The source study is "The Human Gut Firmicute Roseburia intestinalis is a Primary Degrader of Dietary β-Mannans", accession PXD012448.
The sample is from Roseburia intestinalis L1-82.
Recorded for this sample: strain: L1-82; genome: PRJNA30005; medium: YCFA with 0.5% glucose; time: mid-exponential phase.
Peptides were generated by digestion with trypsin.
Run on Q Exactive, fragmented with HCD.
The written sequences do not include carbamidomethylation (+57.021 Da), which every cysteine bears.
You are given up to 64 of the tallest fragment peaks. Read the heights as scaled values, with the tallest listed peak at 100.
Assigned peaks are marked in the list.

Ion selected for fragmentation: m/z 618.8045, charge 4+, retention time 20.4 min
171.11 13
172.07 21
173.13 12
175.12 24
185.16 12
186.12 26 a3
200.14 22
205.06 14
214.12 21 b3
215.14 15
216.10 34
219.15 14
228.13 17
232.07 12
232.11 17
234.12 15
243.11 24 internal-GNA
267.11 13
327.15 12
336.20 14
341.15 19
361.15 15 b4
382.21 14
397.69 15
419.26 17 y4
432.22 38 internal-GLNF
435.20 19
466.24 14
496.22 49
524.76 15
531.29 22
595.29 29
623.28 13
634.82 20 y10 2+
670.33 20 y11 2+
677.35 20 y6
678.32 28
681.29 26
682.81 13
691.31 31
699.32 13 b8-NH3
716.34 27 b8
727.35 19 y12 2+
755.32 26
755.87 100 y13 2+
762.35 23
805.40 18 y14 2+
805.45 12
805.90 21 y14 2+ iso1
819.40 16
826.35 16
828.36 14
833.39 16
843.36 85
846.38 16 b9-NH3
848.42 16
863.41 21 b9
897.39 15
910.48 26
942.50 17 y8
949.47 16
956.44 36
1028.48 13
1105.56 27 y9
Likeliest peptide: GVGM(ox)AGLNFVGNAYYHKEESGKK
Reliability: 0.99
Molecular formula: C109H166N30O34S; Monoisotopic mass: 2471.1903 Da; Precursor mass error: -0.6 ppm; Intensity explained: 34%; Backbone bonds with an ion: 12 of 22; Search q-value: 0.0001; Order taken from the database: G1-G3, A5-N8, H16-K17, S20-K23